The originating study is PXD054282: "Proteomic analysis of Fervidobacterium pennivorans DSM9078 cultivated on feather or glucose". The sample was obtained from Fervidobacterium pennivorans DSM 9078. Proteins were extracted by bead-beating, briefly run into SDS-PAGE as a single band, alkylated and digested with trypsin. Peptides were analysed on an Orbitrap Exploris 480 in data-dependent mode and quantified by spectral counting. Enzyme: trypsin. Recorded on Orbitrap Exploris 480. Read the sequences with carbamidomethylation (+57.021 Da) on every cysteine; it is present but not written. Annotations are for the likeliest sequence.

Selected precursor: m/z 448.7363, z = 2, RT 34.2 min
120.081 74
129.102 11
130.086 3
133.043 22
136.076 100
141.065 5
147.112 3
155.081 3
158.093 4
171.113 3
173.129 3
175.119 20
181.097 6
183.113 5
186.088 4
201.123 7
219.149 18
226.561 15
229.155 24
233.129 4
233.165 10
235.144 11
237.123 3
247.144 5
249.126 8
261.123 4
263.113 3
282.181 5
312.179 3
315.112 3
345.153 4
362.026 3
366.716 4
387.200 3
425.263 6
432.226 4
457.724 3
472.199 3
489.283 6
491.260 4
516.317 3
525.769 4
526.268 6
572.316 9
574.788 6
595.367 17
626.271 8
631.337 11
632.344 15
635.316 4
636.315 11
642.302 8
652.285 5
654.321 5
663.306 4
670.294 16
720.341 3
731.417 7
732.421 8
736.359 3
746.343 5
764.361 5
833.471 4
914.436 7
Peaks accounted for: 175.119 y1 +R, 489.283 y4 +NLS, 636.315 y5 +M(ox), 635.316 b5, 158.093 y1-17, 572.316 y5-64, 233.165 a2, 120.081 Imm-F
Sequences that fit:
1. FIM(ox)NLSR (prob. 95%)
Monoisotopic mass: 895.4586 Da | Mass error: -0.6 ppm | Matched intensity: 23% | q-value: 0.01 | Taxon: Fervidobacterium pennivorans | Observed mass: 895.458 Da